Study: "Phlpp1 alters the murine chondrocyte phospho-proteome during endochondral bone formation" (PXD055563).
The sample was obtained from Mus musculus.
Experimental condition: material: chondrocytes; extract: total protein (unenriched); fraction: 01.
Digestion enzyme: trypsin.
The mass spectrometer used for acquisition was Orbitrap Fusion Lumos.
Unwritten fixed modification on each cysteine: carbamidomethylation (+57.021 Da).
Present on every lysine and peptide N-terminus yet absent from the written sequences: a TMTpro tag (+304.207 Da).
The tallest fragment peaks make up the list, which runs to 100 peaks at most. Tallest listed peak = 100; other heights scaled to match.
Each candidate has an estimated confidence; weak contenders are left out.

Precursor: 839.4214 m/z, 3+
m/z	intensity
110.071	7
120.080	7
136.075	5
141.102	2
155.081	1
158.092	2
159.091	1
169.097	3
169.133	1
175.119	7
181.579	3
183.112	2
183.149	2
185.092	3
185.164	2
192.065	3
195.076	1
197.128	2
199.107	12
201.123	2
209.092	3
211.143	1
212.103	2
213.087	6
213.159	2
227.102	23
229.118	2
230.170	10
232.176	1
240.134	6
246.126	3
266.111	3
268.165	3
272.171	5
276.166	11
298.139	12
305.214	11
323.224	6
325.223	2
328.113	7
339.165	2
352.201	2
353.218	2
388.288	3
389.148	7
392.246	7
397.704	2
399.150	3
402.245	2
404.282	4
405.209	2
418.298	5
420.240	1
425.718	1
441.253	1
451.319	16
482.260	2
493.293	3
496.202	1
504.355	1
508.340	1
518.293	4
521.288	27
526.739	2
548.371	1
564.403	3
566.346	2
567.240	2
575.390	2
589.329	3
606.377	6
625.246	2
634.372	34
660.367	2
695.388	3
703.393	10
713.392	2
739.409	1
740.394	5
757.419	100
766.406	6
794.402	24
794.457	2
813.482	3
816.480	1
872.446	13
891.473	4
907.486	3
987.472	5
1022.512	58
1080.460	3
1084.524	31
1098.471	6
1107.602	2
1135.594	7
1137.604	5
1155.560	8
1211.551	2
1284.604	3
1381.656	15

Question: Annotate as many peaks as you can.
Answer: 175.119: y1, 276.166: y2, 405.209: y3, 518.293: y4, 589.329: y5, 660.367: y6, 757.419: y7, 872.446: y8, 987.472: y9, 1084.524: y10, 1155.560: y11, 1284.604: y12, 1381.656: y13, 392.246: b1, 521.288: b2, 634.372: b3, 794.402: b4, 907.486: b5, 1022.512: b6, 1135.594: b7, 158.092: y1-NH3, 739.409: y7-H2O, 740.394: y7-NH3, 493.293: a2, 606.377: a3, 766.406: a4, 1107.602: a7, 141.102: int. AP-CO, 169.097: int. AP, 183.149: int. LP-CO, 185.092: int. PD-CO, 199.107: int. PE-CO, 201.123: int. LD-CO, 209.092: int. PE-H2O, 211.143: int. LP, 213.087: int. PD, 227.102: int. PE, 229.118: int. LD, 240.134: int. PAA, 298.139: int. PEA, 328.113: int. PDD, 353.218: int. PAAL, 389.148: int. CLD, 399.150: int. APDD, 482.260: int. PAALE, 496.202: int. PDDPA, 567.240: int. PDDPAA, 625.246: int. PEAPDD, 305.214: whole tag

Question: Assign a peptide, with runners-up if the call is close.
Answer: SELCLDLPEAPDDPAALETR (almost certain)

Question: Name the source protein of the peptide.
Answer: KN motif and ankyrin repeat domain-containing protein 2 (Kank2, Q8BX02), residues 248 to 267.

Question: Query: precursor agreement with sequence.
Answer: Since the calculated m/z is 839.4218, the error works out to -0.5 ppm.

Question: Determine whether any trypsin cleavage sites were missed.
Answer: There are none.

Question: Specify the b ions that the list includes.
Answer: b1, b2, b3, b4, b5, b6 and b7.